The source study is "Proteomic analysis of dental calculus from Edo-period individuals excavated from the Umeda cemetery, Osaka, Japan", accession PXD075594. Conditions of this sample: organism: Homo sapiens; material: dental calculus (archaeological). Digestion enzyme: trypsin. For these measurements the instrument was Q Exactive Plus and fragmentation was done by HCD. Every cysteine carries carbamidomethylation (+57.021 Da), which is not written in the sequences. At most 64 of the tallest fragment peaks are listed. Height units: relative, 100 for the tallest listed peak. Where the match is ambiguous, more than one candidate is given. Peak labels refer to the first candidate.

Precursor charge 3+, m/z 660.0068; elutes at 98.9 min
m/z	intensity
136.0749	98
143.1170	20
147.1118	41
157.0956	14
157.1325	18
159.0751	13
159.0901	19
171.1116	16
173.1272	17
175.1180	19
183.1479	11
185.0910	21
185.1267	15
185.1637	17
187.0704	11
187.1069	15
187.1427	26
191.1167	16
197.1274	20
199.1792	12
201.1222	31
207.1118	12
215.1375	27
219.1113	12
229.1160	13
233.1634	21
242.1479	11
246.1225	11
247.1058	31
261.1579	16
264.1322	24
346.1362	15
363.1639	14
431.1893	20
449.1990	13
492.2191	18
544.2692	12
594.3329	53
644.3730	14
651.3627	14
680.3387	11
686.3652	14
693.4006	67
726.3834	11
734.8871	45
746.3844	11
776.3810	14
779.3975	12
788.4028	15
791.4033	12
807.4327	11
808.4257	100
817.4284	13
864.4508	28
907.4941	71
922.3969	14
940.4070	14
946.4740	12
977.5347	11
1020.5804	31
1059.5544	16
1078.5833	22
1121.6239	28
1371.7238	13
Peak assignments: {"y1 +K": 147.1118, "y5": 594.3329, "y6 +V": 693.4006, "y7 +D": 808.4257, "y8 +V": 907.4941, "y9 +L": 1020.5804, "y10 +T": 1121.6239, "y12 +SY": 1371.7238, "y12^2": 686.3652, "y13^2 +P": 734.8871, "b3 +QYA": 363.1639, "y7-17": 791.4033, "b3-17": 346.1362, "b4-18": 492.2191, "b8-18": 940.4070, "a2": 264.1322, "int VG": 157.0956, "int PS": 185.0910, "int TL-28": 187.1427, "int AF-28": 191.1167, "int TL-18": 197.1274, "int TL": 215.1375, "int AF": 219.1113, "int PSYT": 449.1990, "imm. Y": 136.0749}
Potential peptides:
#1 QYAFPSYTLVDVGARYK (prob. 0.99)
Chemical formula: C93H136N22O26
Explained intensity: 57%
Cleavages seen: 10 of 16
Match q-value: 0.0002